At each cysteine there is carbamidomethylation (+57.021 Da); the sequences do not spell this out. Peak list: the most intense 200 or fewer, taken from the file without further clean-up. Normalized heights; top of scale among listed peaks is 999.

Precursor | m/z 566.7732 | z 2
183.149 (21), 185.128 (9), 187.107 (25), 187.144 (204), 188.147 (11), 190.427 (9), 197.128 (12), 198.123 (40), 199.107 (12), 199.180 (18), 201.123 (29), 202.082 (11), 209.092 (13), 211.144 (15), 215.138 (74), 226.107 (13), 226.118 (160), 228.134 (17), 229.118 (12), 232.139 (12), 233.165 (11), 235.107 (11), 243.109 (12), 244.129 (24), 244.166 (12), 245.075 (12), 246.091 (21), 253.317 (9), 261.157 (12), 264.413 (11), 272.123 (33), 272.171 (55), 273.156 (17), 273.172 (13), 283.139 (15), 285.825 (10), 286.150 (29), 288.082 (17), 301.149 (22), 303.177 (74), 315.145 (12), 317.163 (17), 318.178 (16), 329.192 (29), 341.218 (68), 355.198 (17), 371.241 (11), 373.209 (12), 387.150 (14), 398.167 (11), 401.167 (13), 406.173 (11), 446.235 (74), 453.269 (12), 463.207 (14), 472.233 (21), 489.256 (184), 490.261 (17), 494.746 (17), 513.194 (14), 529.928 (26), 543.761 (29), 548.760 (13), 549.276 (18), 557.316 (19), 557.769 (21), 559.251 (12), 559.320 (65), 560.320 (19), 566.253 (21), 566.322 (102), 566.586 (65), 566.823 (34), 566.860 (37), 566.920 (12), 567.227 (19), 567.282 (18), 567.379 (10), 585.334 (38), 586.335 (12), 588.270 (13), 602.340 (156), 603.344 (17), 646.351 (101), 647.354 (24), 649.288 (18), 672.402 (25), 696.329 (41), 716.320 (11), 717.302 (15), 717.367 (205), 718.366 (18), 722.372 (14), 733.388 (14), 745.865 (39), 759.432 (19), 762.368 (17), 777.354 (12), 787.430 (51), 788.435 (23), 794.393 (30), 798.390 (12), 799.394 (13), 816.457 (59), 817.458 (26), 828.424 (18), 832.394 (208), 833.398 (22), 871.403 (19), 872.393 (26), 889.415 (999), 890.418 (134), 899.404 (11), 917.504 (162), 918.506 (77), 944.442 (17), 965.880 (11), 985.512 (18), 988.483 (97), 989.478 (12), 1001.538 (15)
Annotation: {"187.107": "SV internal", "201.123": "DL-CO internal", "226.118": "b3-H2O", "229.118": "DL internal", "244.129": "b3", "272.123": "VGD internal", "273.156": "a4", "283.139": "b4-H2O", "286.150": "y2-NH3", "288.082": "GDD internal", "301.149": "b4", "303.177": "y2", "315.145": "WQ internal", "387.150": "VGDD internal", "398.167": "b5-H2O", "401.167": "GDDL internal", "472.233": "y3-NH3", "489.256": "y3", "490.261": "y3 isotope", "494.746": "y8²⁺", "513.194": "b6-H2O", "557.769": "parent-H2O²⁺", "602.340": "y4", "603.344": "y4 isotope", "717.367": "y5", "718.366": "y5 isotope", "832.394": "y6", "833.398": "y6 isotope", "871.403": "y7-H2O", "872.393": "y7-NH3", "889.415": "y7", "890.418": "y7 isotope", "988.483": "y8", "989.478": "y8 isotope"}
Best match: GSVGDDLWQR
Match probability: 0.99
Error: +0.8 ppm | Explained intensity: 53% | Bonds covered: 7 of 9 | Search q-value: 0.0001 | From protein: Translocation protein (Sec66)-like protein (CTHT_0009430, G0S0B5) | Protein positions: 109-118 | Order not shown by the fragments: G1-S2, Q9-R10
Probable co-eluting peptide: MGGVDLSTPVR, 2+, precursor 566.29. Ions: b3 246.091, y3 371.241, y5 559.320, y6 672.402, y7 787.430

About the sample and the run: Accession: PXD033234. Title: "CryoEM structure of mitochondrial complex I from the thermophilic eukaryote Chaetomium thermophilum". Biological source: Thermochaetoides thermophila. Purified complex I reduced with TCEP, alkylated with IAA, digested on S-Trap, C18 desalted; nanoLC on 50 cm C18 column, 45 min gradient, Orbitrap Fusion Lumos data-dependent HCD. Protease: trypsin. The measurements used Orbitrap Fusion Lumos as the mass spectrometer and HCD for fragmentation.